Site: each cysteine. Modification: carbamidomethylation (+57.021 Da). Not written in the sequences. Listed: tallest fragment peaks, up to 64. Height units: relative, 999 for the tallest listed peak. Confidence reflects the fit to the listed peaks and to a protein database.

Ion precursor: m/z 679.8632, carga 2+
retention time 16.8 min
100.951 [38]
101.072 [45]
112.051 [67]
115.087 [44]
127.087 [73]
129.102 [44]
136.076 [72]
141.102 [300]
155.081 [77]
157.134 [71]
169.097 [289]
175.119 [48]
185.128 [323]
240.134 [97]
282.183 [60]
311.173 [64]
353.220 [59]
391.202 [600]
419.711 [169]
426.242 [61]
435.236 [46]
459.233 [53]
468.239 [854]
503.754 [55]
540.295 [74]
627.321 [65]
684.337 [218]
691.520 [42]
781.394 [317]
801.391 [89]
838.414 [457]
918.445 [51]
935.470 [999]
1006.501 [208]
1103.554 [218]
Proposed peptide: LAAPAPGPGSGGPGPR
Conf.: secure
Modifications: none
Cleavages seen: 11 of 15
Taxon: Homo sapiens
Neutral mass: 1357.712 Da
Order taken from the database: L1-A2, P13-P15
Labelled peaks:
100.951 [38] = unknown
101.072 [45] = unknown
112.051 [67] = unknown
115.087 [44] = unknown
127.087 [73] = int(PG-CO)
129.102 [44] = unknown
136.076 [72] = unknown
141.102 [300] = int(AP-CO)
155.081 [77] = int(PG)
157.134 [71] = a2
169.097 [289] = int(AP)
175.119 [48] = y1
185.128 [323] = b2
240.134 [97] = int(AAP)
282.183 [60] = unknown
311.173 [64] = int(AAPA)
353.220 [59] = b4
391.202 [600] = y9 2+
419.711 [169] = y10 2+
426.242 [61] = y4
435.236 [46] = unknown
459.233 [53] = y11-H2O 2+
468.239 [854] = y11 2+
503.754 [55] = y12 2+
540.295 [74] = y6
627.321 [65] = y7
684.337 [218] = y8
691.520 [42] = unknown
781.394 [317] = y9
801.391 [89] = unknown
838.414 [457] = y10
918.445 [51] = y11-NH3
935.470 [999] = y11
1006.501 [208] = y12
1103.554 [218] = y13

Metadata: The sample was taken from Homo sapiens. Sample details: strain: HUVEC (primary human umbilical vein endothelial cells); material: endothelial cells; extract: cytoplasmic protein fraction; treatment: untreated control; method: Q Exactive, data-dependent acquisition, label-free. Fragmented by HCD.